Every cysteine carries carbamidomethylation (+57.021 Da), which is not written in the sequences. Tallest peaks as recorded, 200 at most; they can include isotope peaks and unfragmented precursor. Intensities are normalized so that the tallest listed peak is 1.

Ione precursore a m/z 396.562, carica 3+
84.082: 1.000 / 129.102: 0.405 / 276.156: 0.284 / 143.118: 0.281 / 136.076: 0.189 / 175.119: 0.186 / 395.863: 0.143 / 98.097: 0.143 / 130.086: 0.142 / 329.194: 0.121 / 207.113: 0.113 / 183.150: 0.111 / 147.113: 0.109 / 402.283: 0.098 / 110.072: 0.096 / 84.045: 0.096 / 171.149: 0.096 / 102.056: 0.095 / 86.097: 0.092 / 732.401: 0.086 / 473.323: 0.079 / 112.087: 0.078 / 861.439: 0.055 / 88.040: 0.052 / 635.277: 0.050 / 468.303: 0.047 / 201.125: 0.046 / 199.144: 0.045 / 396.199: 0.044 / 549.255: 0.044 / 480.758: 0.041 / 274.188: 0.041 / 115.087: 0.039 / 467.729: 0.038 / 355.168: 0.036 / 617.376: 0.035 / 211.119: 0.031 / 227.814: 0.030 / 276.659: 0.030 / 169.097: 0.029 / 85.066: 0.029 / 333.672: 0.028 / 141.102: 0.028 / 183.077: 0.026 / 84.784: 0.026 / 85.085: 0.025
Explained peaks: 147.113 -> y_1 +K | 402.283 -> y_3 +VR | 473.323 -> y_4 +A | 617.376 -> y_6 +GS | 732.401 -> y_7 +D | 861.439 -> y_8 +E | 480.758 -> y_9^2 +V | 129.102 -> y_1-H2O | 130.086 -> y_1-NH3 | 84.045 -> imm E-H2O | 84.082 -> imm K-NH3 | 88.040 -> imm D | 102.056 -> imm E | 112.087 -> imm R-NH3 | 85.085 -> imm K-NH3+i
Suggested sequence: KVVEDGSAVRK 90%
Mods: none; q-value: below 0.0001; Organism: Myxococcus xanthus; Precursor neutral mass: 1186.664 Da; Order taken from the database: K1-V2, G6-S7, V9-R10

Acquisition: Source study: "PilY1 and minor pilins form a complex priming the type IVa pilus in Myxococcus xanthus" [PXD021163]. The biological source of the sample is Myxococcus xanthus DK 1622. Conditions of this sample: strain: DK1622 derivative. Proteolysis was carried out with trypsin. What were the spectra measured on? Q Exactive.